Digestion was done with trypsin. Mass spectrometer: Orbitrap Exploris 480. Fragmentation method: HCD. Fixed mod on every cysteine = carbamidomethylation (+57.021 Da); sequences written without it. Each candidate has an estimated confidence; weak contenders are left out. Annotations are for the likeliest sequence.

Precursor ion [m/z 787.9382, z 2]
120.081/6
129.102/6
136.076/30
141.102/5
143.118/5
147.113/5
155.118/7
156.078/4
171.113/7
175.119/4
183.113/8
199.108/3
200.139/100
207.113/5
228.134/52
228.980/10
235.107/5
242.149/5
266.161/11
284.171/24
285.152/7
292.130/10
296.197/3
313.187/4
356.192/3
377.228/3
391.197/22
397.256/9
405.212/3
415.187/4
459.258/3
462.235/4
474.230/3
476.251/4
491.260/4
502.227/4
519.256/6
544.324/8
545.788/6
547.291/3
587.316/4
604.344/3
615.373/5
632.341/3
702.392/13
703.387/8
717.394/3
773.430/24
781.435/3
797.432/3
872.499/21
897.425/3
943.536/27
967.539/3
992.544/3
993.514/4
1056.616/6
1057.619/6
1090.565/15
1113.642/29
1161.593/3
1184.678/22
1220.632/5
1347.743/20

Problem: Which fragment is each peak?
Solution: 120.081 [imm(F)], 129.102 [y(1)-H2O], 136.076 [imm(Y)], 143.118 [internal GL-CO], 147.113 [y(1)], 171.113 [internal GL], 200.139 [a(2)], 207.113 [internal YA-CO], 228.134 [b(2)], 235.107 [internal YA], 242.149 [internal AGL], 266.161 [y(2)-H2O], 284.171 [y(2)], 292.130 [internal YAG], 313.187 [internal AGLA], 391.197 [b(3)], 397.256 [y(3)], 405.212 [internal IYAG], 462.235 [b(4)], 491.260 [a(5)], 502.227 [b(5)-NH3], 519.256 [b(5)], 544.324 [y(4)], 604.344 [a(6)], 632.341 [b(6)], 702.392 [y(6)], 773.430 [y(7)], 872.499 [y(8)], 943.536 [y(9)], 1056.616 [y(10)], 1057.619 [y(10) iso1], 1113.642 [y(11)], 1161.593 [b(12)-NH3], 1184.678 [y(12)], 1347.743 [y(13)]

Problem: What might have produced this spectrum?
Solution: NIYAGLAVASAFIHK, very strong

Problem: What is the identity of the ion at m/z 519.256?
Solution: That's b(5) at m/z 519.256, in other words the first 5 residues (NIYAG), charge 1+.

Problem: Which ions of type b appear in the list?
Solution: b2, b3, b4, b5 and b6.

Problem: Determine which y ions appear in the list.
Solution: y1, y2, y3, y4, y6, y7, y8, y9, y10, y11, y12 and y13.